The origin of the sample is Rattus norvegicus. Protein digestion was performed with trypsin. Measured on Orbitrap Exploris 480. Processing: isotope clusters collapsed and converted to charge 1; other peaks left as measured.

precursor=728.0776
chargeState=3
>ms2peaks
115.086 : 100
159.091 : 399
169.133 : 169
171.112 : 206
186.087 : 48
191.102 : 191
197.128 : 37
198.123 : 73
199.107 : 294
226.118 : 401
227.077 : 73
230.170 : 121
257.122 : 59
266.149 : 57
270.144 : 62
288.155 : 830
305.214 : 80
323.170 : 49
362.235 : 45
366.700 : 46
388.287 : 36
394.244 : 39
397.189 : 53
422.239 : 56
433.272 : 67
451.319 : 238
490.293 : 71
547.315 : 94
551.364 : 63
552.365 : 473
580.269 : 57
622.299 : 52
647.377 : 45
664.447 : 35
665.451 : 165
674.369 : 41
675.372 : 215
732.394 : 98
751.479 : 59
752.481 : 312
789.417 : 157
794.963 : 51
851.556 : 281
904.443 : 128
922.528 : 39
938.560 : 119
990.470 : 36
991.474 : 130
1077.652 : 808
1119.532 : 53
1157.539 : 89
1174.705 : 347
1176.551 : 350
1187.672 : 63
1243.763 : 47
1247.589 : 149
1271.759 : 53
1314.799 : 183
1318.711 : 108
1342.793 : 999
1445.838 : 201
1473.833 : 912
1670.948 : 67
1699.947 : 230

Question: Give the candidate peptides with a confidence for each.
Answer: (+304.21)-GGK(+304.21)PEPPAMPQPVPTA (almost certain)

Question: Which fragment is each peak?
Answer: internal-PV-28 = 169.133, internal-PT-28 = 171.112, y2 = 191.102, internal-PV = 197.128, internal-PQ-28 = 198.123, internal-PT = 199.107, internal-PQ = 226.118, internal-PPA = 266.149, y3-18 = 270.144, y3 = 288.155, intact tag = 305.214, internal-PQP = 323.170, b1 = 362.235, internal-PPAM = 397.189, internal-PQPV = 422.239, internal-PPAMPQ = 622.299, b3 = 851.556, b5 = 1077.652, b6 = 1174.705, a7 = 1243.763, b7 = 1271.759, a8 = 1314.799, b8 = 1342.793, a9 = 1445.838, b9 = 1473.833

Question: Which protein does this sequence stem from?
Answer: Small ribosomal subunit protein uS3 (Rps3, P62909), residues 228 to 243.

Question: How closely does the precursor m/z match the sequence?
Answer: Referenced to the computed m/z of 728.0777, the error is -0.2 ppm.

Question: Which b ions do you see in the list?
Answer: b1, b3, b5, b6, b7, b8 and b9.